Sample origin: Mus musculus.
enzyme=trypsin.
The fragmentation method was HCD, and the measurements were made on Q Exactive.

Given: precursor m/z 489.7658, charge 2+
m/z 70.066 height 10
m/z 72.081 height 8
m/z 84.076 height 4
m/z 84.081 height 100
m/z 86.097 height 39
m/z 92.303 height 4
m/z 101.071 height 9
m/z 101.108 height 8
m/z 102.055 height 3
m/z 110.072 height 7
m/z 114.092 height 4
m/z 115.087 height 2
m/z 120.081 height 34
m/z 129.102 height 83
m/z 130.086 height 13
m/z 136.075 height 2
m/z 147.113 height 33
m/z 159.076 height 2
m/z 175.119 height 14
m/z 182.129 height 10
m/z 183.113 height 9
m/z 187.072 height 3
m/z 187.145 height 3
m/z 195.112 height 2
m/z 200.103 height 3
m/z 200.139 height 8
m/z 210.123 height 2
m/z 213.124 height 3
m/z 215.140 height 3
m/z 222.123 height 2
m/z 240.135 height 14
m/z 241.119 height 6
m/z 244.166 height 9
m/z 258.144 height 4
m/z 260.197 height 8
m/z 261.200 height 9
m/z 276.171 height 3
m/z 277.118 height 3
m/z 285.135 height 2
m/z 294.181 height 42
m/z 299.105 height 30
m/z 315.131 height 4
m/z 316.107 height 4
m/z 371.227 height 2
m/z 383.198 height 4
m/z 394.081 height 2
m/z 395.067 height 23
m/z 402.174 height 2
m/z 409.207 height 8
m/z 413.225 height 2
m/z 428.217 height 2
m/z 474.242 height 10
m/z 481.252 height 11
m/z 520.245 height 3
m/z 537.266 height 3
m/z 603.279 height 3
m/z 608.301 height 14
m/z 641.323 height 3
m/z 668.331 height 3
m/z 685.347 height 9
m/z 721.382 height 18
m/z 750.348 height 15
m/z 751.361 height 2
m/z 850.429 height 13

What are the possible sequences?
KELASSSTR
Confidence in the match: 99%
Also possible: none

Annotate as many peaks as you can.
[(84.081, "Imm-K-NH3"), (86.097, "Imm-L/I"), (101.108, "a1"), (102.055, "Imm-E"), (175.119, "y1"), (213.124, "b4-NH3^2"), (240.135, "b2-H2O"), (241.119, "b2-NH3"), (258.144, "b2"), (276.171, "y2"), (371.227, "b3"), (481.252, "parent-NH3^2"), (520.245, "y5-NH3"), (537.266, "y5"), (608.301, "y6"), (685.347, "b7-H2O"), (721.382, "y7"), (850.429, "y8")]

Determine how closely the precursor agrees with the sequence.
The error is +2.9 ppm, given a calculated m/z of 489.7644.

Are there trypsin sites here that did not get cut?
Missed sites: 1, after K1.